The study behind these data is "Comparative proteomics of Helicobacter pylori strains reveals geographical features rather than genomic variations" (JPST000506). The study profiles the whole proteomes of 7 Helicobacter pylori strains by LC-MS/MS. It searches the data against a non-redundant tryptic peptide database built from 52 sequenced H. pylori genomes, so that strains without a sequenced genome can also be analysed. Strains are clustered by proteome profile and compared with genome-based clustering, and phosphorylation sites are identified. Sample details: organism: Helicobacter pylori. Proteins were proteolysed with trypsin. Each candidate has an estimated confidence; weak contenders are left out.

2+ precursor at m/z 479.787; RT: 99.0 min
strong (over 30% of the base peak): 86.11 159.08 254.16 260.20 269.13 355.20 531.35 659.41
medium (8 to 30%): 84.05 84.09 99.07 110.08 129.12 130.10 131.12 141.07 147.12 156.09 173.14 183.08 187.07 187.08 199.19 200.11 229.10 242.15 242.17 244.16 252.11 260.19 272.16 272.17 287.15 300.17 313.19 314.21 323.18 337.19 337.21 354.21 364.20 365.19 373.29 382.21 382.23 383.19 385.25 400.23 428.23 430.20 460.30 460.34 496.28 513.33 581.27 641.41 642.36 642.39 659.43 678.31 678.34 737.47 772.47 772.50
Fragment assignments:
m/z 187.07: b2
m/z 260.19: y2
m/z 272.16: a3
m/z 373.29: y3
m/z 460.30: y4
m/z 513.33: y5-H2O
m/z 531.35: y5
m/z 641.41: y6-H2O
m/z 642.39: y6-NH3
m/z 659.41: y6
m/z 772.50: y7
What it could be:
* DALQASIIK (90%)
Intensity explained: 15%; Backbone bonds with an ion: 6 of 8